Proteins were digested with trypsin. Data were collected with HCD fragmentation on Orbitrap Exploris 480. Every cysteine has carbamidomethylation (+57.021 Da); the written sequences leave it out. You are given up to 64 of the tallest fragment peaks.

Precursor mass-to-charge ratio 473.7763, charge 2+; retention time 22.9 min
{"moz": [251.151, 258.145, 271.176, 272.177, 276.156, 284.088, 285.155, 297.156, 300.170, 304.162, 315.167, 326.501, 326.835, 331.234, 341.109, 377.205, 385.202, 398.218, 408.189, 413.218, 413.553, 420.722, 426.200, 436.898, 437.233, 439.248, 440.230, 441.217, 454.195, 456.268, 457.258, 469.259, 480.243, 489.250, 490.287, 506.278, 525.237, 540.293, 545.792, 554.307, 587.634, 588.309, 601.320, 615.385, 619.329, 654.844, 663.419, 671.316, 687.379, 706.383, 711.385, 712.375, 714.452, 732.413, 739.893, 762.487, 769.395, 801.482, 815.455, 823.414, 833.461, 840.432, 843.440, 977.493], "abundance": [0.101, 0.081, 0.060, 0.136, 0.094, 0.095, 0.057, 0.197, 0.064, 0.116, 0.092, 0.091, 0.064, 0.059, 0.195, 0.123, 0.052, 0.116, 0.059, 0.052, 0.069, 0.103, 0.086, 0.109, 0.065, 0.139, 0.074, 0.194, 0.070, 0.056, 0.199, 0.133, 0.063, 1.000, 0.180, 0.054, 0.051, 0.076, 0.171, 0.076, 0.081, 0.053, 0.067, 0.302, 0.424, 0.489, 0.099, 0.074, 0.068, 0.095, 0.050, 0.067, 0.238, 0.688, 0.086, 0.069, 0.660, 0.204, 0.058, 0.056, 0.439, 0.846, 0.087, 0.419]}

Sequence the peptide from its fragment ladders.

The precursor at m/z 473.7763 with charge 2+ has a neutral mass of 945.538 Da.

The y ions, taken from the C-terminus, build up from water plus a proton (19.018):
y2 276.156: +257.138 = a gap that fits E + K, or R + T (order open)
y3 377.205: +101.049 = T
y4 490.287: +113.082 = L/I
y5 619.329: +129.042 = E
y6 732.413: +113.084 = L/I
y7 833.461: +101.048 = T
Subtract the last y ion from the whole peptide (MH+): 113.08 = L/I

Combined: LTLELT<gap 257.138>. These steps give only the mass of each gap. Read L as L or I.

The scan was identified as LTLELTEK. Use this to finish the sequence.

EK accounts for the 257.138 gap (calc. 257.138).
Peptide mass: 945.538 Da (calculated).

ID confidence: high
Labelled peaks:
* 258.145 = y(2)-H2O
* 276.156 = y(2)
* 377.205 = y(3)
* 490.287 = y(4)
* 601.320 = y(5)-H2O
* 619.329 = y(5)
* 732.413 = y(6)
* 815.455 = y(7)-H2O
* 833.461 = y(7)
Probably co-isolated: LQGDGLAFIHAGGTLHER, charge 4, m/z 473.75; its peaks: y(2) 304.162, y(3) 441.217, y(4) 554.307, y(6) 712.375, y(7) 769.395, y(8) 840.432, y(9) 977.493